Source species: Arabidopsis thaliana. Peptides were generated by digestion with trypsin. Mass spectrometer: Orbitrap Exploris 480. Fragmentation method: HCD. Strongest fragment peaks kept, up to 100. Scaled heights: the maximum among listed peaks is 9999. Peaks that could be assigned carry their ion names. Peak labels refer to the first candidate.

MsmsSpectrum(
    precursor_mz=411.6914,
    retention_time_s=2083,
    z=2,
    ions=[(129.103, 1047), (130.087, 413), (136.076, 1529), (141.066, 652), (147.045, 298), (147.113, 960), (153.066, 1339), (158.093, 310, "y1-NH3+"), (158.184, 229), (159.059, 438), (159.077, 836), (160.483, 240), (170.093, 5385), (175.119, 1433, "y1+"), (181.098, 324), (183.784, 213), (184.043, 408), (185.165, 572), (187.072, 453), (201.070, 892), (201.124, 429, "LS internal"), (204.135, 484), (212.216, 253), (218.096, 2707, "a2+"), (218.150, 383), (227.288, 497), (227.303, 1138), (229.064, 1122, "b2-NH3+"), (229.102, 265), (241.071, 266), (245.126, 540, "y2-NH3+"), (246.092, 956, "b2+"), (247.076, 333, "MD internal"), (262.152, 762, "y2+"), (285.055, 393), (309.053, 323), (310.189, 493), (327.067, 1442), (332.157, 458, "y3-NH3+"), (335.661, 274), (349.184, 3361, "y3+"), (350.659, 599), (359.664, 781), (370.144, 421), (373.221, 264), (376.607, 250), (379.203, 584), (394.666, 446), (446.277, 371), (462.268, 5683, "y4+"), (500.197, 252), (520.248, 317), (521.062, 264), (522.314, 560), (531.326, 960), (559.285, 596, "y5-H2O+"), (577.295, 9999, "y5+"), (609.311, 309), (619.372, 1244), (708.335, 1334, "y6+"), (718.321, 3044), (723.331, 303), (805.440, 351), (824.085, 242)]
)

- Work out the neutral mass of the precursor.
  Multiplying (m/z − 1.00728) by 2 gives a neutral mass of 821.368 Da.

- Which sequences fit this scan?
  NMDLSSR, probability 99%

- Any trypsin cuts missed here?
  No missed sites.

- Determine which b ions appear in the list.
  b2.

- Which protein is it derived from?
  Serine/threonine-protein kinase ATG1b (ATG1B, F4JBP3), residues 362 to 368; number of other genes with the same peptide: 1.